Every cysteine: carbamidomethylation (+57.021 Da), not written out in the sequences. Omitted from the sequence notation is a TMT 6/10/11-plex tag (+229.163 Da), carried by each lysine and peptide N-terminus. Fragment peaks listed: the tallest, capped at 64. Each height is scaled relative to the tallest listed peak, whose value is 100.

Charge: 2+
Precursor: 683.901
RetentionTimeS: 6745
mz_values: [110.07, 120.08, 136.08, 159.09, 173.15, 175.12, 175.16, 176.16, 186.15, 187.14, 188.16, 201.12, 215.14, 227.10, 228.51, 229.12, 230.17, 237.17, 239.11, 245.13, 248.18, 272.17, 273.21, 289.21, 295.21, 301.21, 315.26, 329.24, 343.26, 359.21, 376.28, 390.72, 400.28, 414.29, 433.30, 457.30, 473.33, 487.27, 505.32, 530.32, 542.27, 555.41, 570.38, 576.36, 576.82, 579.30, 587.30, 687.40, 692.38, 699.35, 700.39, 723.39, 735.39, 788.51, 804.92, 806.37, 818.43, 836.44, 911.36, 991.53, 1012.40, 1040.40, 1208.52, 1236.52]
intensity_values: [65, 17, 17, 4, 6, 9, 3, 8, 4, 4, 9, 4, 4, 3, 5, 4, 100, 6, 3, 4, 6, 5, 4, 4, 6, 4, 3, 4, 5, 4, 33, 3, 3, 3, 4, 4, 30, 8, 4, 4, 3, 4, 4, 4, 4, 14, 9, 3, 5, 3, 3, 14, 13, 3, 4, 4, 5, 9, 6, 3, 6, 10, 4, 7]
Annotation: y1 376.28 | y2 505.32 | y3 576.36 | y5 788.51 | b3 579.30 | b4 692.38 | b7 991.53 | a1 289.21 | immonium F 120.08 | cleaved tag 230.17
Call: SFDIVAEK (98%)
Calculated monoisotopic mass: 1365.7910 Da
Intensity explained: 33%
Bonds covered: 5 of 7
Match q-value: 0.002
From protein: Manganese resistance protein MNR2 (MNR2, P35724)
Location: 550-557
Order not fixed by the main ion series: S1-D3

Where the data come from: Biological source: Saccharomyces cerevisiae. Proteins were subjected to digestion with trypsin. The measurements were made on Q Exactive.